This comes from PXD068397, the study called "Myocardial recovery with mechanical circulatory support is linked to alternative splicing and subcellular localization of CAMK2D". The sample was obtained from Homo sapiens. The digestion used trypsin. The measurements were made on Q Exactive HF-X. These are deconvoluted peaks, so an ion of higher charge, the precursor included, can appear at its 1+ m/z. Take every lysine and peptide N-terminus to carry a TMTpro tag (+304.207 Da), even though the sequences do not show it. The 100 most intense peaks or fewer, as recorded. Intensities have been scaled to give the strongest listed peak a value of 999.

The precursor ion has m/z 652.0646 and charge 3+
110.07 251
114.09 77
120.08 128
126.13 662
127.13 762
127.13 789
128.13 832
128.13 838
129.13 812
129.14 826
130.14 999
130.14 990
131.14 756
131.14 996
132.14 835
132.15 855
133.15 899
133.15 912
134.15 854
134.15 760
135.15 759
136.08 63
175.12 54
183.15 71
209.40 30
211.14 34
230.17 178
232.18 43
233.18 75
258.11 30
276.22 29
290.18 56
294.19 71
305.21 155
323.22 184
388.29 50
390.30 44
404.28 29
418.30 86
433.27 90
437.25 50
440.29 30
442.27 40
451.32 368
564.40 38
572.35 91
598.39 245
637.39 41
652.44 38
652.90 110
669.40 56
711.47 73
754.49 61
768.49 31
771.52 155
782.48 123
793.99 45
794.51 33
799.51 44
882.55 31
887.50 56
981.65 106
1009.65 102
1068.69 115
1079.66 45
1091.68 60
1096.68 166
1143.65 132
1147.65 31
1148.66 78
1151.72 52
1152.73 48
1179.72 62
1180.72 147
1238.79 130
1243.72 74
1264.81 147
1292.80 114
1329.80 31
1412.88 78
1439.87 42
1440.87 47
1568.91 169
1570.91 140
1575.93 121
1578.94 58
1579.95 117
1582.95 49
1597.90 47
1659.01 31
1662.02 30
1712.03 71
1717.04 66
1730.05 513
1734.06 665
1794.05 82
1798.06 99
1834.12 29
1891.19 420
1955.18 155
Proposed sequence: QRPIPLSM[Oxidation]IFK
P(correct): 99%
Error: -0.6 ppm
Matched intensity: 75%
Cleavages seen: 7 of 10
Protein: RelA-associated inhibitor (PPP1R13L, Q8WUF5)
Protein positions: 367-377
Peak identities:
* 130.14 = tag reporter
* 131.14 = tag reporter
* 130.14 = tag reporter
* 133.15 = tag reporter
* 133.15 = tag reporter
* 132.15 = tag reporter
* 134.15 = tag reporter
* 128.13 = tag reporter
* 132.14 = tag reporter
* 128.13 = tag reporter
* 129.14 = tag reporter
* 129.13 = tag reporter
* 127.13 = tag reporter
* 127.13 = tag reporter
* 134.15 = tag reporter
* 135.15 = tag reporter
* 131.14 = tag reporter
* 126.13 = tag reporter
* 451.32 = y1
* 598.39 = y2
* 1096.68 = b7
* 305.21 = whole tag
* 771.52 = a4
* 120.08 = immonium F
* 782.48 = b4-NH3
* 1068.69 = a7
* 1292.80 = b9-CH4SO
* 981.65 = a6
* 1009.65 = b6
* 572.35 = b2-NH3
* 433.27 = b1
* 1243.72 = b8
* 711.47 = y3
* 1179.72 = b8-CH4SO
* 1091.68 = y7-CH4SO
* 669.40 = b3-NH3
* 1440.87 = b10-CH4SO iso1
* 1079.66 = b7-NH3
* 799.51 = b4
* 1439.87 = b10-CH4SO
* 794.51 = y4-CH4SO